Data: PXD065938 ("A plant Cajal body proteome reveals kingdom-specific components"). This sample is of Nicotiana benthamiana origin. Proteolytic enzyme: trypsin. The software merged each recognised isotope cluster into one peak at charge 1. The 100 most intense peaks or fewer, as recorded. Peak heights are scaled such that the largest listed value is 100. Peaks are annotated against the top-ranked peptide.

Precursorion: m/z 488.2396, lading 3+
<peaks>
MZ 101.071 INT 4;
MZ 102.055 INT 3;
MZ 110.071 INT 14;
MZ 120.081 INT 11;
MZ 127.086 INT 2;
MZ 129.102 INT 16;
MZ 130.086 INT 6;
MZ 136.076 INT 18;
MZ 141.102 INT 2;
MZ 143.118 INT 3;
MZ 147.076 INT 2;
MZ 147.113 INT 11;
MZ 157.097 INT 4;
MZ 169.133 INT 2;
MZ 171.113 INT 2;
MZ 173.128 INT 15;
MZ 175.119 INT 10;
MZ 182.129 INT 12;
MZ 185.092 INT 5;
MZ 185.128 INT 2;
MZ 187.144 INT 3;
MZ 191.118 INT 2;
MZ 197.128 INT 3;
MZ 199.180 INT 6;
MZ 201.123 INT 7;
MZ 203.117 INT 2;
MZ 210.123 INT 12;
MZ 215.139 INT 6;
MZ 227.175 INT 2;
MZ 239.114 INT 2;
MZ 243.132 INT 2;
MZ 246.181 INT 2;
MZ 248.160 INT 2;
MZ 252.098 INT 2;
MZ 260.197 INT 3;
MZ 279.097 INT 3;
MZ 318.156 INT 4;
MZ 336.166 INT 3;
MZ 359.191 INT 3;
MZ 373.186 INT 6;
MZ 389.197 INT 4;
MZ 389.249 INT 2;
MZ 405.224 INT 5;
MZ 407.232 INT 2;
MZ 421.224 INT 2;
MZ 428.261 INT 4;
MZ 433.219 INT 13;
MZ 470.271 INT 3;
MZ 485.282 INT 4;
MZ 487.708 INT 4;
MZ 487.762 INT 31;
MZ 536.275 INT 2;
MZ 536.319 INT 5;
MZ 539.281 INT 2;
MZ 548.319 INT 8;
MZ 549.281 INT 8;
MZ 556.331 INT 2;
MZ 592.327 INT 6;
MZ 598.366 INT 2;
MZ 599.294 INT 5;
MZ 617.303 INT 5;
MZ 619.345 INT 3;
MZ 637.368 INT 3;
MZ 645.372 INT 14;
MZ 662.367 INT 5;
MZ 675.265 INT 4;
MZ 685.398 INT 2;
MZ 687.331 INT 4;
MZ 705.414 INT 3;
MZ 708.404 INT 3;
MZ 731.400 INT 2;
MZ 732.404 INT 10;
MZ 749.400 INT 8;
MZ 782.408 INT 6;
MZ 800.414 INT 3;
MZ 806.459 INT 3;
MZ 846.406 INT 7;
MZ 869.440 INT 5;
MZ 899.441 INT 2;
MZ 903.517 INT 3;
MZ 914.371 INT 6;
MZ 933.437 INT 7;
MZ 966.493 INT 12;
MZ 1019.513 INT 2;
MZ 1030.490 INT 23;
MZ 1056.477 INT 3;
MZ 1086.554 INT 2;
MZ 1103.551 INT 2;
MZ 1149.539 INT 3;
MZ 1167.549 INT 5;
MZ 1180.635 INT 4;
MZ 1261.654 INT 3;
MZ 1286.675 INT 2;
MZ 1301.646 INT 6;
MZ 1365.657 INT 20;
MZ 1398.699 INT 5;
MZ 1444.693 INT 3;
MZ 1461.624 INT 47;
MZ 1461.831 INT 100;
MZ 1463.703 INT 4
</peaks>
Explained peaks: y1 = 147.113, y2 = 260.197, y3 = 407.232, y4 = 536.275, y6 = 846.406, y7 = 933.437, y8 = 1030.490, y9 = 1167.549, y11 = 1365.657, b4 = 433.219, b6 = 617.303, b9 = 1056.477, y1-18 = 129.102, y1-17 = 130.086, y5-64 = 619.345, y6-64 = 782.408, y7-64 = 869.440, y8-64 = 966.493, y9-64 = 1103.551, y9-18 = 1149.539, y11-64 = 1301.646, b6-18 = 599.294, a4 = 405.224, int PTH-18 = 318.156, int PTH = 336.166, immonium E = 102.055, immonium H = 110.071, immonium F = 120.081, immonium Y = 136.076
Putative IDs:
- PPTHPSYFEM[Oxidation]IK (confidence 99%)
Modified residues: oxidation on M10; Calculated monoisotopic mass: 1461.6962 Da; Intensity explained: 33%; Backbone bonds with an ion: 9 of 11; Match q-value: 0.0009; Precursor neutral mass: 1461.697 Da; Specificity: one end was not made by the enzyme; Order not fixed by the main ion series: P2-T3, Y7-F8